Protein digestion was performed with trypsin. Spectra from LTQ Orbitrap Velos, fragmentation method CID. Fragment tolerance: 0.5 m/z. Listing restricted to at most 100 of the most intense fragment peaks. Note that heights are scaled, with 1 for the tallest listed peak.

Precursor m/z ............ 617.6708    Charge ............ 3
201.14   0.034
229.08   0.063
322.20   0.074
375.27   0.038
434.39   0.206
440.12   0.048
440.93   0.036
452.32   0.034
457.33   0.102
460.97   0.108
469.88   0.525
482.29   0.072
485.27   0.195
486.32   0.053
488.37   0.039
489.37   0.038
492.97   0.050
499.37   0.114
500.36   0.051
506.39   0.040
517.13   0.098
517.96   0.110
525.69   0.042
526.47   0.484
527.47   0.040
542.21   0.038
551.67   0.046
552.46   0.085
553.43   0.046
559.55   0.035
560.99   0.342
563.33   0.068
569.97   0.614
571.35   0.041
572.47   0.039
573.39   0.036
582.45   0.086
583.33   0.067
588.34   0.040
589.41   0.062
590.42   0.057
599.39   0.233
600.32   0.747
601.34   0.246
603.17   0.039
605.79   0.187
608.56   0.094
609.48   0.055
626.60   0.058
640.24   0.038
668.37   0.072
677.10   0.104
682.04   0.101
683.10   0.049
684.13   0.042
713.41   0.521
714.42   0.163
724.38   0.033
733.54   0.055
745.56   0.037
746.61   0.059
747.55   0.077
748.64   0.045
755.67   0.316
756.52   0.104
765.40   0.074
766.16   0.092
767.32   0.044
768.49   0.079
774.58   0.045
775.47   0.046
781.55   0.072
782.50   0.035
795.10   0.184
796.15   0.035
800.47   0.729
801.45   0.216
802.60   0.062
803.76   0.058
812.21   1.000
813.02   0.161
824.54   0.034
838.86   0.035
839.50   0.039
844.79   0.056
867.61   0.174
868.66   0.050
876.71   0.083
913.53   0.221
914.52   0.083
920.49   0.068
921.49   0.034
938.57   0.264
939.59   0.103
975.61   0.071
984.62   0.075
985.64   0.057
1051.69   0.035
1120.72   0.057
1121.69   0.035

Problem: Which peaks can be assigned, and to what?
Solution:
* 322.20 = y2
* 434.39 = b9++
* 457.33 = y7++
* 460.97 = b10-H2O++
* 469.88 = b10++
* 482.29 = b5-NH3
* 485.27 = y3
* 486.32 = y3 isotope
* 499.37 = b5
* 500.36 = b5 isotope
* 526.47 = b11++
* 560.99 = b12-H2O++
* 569.97 = b12++
* 582.45 = b6-H2O or y4-H2O
* 600.32 = y4
* 601.34 = y4 isotope
* 677.10 = y12++
* 713.41 = y5
* 714.42 = y5 isotope
* 733.54 = y13++
* 768.49 = b8
* 800.47 = y6
* 801.45 = y6 isotope
* 812.21 = y15++
* 867.61 = b9
* 868.66 = b9 isotope
* 913.53 = y7
* 914.52 = y7 isotope
* 938.57 = b10
* 939.59 = b10 isotope
* 984.62 = y8
* 985.64 = y8 isotope
* 1051.69 = b11
* 1120.72 = b12-H2O

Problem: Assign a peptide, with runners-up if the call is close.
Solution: QVSALTPAVAISIDYFR
Certainty: 99%
Other possibilities: nothing close